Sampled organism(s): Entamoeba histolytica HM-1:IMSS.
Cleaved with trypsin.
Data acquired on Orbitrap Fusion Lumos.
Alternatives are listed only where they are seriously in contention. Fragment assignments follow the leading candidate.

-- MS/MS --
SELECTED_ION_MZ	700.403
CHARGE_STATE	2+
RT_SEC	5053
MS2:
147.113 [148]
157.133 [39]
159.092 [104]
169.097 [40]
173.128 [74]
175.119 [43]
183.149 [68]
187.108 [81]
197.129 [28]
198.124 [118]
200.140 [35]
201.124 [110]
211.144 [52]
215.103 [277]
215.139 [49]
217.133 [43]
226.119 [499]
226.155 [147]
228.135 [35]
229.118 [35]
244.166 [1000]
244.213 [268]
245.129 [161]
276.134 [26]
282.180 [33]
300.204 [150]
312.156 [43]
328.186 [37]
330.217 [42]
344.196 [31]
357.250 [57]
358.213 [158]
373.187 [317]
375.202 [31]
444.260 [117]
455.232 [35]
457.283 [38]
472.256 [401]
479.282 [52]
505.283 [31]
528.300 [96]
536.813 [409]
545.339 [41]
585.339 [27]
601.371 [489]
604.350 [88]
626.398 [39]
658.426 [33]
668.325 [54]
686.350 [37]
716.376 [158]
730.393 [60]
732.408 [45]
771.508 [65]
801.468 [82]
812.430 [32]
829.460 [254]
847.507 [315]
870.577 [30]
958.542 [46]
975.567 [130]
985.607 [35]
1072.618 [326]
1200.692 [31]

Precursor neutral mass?
Take the m/z, subtract 1.00728, multiply what remains by 2, and you get 1398.791 Da.

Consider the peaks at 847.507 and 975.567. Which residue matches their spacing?
Observed difference: 128.060. Matching residue: glutamine (Q). Residue mass: 128.059.

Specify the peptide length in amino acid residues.
Number of residues: 12.

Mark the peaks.
147.113 [y(1)] | 183.149 [int(IP-CO)] | 187.108 [a(2)] | 197.129 [int(VP)] | 198.124 [int(PQ-CO)] | 201.124 [int(DI-CO)] | 211.144 [int(IP)] | 215.103 [b(2)] | 217.133 [int(PF-CO)] | 226.119 [int(PQ)] | 226.155 [y(2)-H2O] | 229.118 [int(DI)] | 244.166 [y(2)] | 245.129 [int(PF)] | 276.134 [int(QF)] | 328.186 [b(3)] | 344.196 [int(FVP)] | 357.250 [y(3)] | 358.213 [int(PFI)] | 373.187 [int(PQF)] | 375.202 [int(QFV)] | 457.283 [int(VPFI)] | 472.256 [int(PQFV)] | 528.300 [y(9)-NH3²⁺] | 536.813 [y(9)²⁺] | 601.371 [y(5)] | 716.376 [int(PQFVPF)] | 847.507 [y(7)] | 958.542 [y(8)-NH3] | 975.567 [y(8)] | 1072.618 [y(9)]

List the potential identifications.
VDIPQFVPFIPK
Certainty: firm
Competing matches: none in contention

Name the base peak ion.
The peak at m/z 244.166 comes from y(2), that is, the last 2 residues (PK), charge 1+.

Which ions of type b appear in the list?
b2 and b3.

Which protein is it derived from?
HEAT repeat domain containing protein (EHI_151640, C4LSK5), residues 914 to 925.